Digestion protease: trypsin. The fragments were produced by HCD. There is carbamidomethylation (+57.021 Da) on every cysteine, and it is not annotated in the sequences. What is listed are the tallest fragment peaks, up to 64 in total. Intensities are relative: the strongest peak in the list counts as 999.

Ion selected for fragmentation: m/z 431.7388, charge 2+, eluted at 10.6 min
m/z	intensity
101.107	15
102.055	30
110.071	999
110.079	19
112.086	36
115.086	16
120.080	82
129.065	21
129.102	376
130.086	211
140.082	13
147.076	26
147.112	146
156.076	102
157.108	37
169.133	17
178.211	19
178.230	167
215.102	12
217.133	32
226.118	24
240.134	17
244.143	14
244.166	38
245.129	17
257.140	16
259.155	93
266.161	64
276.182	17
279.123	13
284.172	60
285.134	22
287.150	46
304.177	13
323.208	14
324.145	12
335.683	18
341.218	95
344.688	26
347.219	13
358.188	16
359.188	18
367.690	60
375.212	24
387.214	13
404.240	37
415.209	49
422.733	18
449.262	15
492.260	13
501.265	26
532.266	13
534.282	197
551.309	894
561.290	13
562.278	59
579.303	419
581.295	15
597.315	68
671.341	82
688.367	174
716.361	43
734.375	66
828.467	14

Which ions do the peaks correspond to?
[(101.107, "K immonium"), (110.071, "H immonium"), (112.086, "R-NH3 immonium"), (120.080, "F immonium"), (129.065, "int AG"), (129.102, "y1-H2O+"), (130.086, "y1-NH3+"), (147.112, "y1+"), (257.140, "int FH-CO"), (266.161, "y2-H2O+"), (276.182, "a2+"), (284.172, "y2+"), (285.134, "int FH"), (287.150, "b2-NH3+"), (304.177, "b2+"), (347.219, "a3+"), (358.188, "b3-NH3+"), (375.212, "b3+"), (415.209, "b4-NH3+"), (422.733, "prec-H2O++"), (551.309, "a5+"), (561.290, "b5-H2O+"), (562.278, "b5-NH3+"), (579.303, "b5+"), (688.367, "a6+"), (716.361, "b6+")]

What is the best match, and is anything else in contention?
1. RFAGFHK | 95%

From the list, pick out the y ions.
y1 and y2.

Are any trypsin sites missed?
1, namely after R1.